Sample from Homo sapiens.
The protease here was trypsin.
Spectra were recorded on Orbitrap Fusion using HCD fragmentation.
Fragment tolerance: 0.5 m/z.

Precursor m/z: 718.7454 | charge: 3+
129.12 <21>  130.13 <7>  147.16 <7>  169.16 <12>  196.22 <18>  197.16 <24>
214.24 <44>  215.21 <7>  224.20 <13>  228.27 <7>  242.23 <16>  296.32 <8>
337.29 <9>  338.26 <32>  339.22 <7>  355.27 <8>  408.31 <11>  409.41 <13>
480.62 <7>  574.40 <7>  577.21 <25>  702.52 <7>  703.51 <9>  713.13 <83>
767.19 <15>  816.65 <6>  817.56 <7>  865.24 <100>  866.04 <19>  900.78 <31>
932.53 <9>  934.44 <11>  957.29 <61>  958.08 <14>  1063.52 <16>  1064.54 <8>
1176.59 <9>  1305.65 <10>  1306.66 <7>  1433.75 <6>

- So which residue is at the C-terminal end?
  Lysine, K.

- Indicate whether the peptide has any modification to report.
  No, none.

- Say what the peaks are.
  y_15^2+ at 865.24 | prec-H2O^3+ at 713.13 | y_17^2+ at 957.29 | a_2 at 214.24 | b_3-NH3 at 338.26 | y_16^2+ at 900.78 | y_15^3+ at 577.21 | y_1-H2O at 129.12 | b_2 at 242.23 | y_9 at 1063.52 | y_13^2+ at 767.19 | y_7^2+ at 409.41 | b_2-H2O at 224.20 | b_4-H2O at 408.31 | y_11 at 1305.65 | b_7-H2O at 703.51 | b_3-H2O at 337.29 | y_10 at 1176.59 | y_8 at 932.53 | y_9 M+1 at 1064.54 | b_3 at 355.27 | y_1 at 147.16 | y_6 at 702.52 | y_7 at 817.56 | y_5 at 574.40 | y_11 M+1 at 1306.66 | y_12 at 1433.75 | y_14^2+ at 816.65

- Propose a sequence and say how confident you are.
  #1 QILAPVVKEIMDDKSLNIK [0.99]

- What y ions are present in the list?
  y1, y5, y6, y7, y8, y9, y10, y11, y12, y13, y14, y15, y16 and y17.

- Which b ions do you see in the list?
  b2 and b3.